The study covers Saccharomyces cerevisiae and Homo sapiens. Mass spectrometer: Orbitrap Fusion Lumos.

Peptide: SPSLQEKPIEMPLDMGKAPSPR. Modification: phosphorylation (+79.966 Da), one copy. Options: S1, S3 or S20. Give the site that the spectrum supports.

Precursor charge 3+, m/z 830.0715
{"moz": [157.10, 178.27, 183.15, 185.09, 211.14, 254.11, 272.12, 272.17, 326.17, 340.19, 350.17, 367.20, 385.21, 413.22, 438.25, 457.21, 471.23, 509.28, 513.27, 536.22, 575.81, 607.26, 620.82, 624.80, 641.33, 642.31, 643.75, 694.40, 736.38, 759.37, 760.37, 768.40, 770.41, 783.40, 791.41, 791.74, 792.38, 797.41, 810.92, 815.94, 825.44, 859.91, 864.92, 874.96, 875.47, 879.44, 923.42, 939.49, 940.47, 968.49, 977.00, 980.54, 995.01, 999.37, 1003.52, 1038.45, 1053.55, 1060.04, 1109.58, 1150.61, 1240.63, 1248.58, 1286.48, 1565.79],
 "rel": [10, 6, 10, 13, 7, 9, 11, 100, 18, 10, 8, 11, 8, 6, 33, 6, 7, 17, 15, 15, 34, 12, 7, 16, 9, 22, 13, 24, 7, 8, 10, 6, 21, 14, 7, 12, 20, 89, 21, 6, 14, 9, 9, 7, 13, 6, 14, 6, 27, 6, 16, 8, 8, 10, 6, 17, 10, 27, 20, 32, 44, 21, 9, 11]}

So it is S20: SPSLQEKPIEMPLDMGKAPS(+79.97)PR. The site that agrees with b6 at 642.31, b7 at 770.41 and b11 at 1240.63 is S20 and not S3. Looking at b6 at 642.31, b7 at 770.41 and b11 at 1240.63, the match is with S20, not with S1.

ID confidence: 99%
Fragment matches:
y2	272.17
precursor-H3PO4 3+	797.41
b11	1240.63
y11-H3PO4 2+	575.81
y4-H3PO4	438.25
y11-H3PO4	1150.61
b20-H3PO4 2+	1060.04
y9-H3PO4	940.47
y7-H3PO4	694.40
b6	642.31
b7	770.41
y15-H3PO4 2+	810.92
y11	1248.58
y7	792.38
b10	1109.58
PLD internal	326.17
y5-H3PO4	509.28
y9	1038.45
y11 2+	624.80
b18 2+	977.00
b5	513.27
y4	536.22
y8-H3PO4	825.44
b14 2+	783.40
y8	923.42
b2	185.09
y16-H3PO4 2+ isotope	875.47
y5	607.26
b3	272.12
b4-H2O	367.20
b14	1565.79
y10-H3PO4	1053.55
a2	157.10
PIE internal	340.19
PI-CO internal	183.15
b3-H2O	254.11
y15 2+	859.91
y12-H3PO4 2+	641.33
b9	980.54
b4	385.21
y16-H3PO4 2+	874.96
b11 2+	620.82
PIEM internal	471.23
PI internal	211.14
y18-H3PO4 2+	1003.52
y17-H3PO4 2+	939.49
MPLD internal	457.21
b18-NH3 2+	968.49
y8-H3PO4 2+	413.22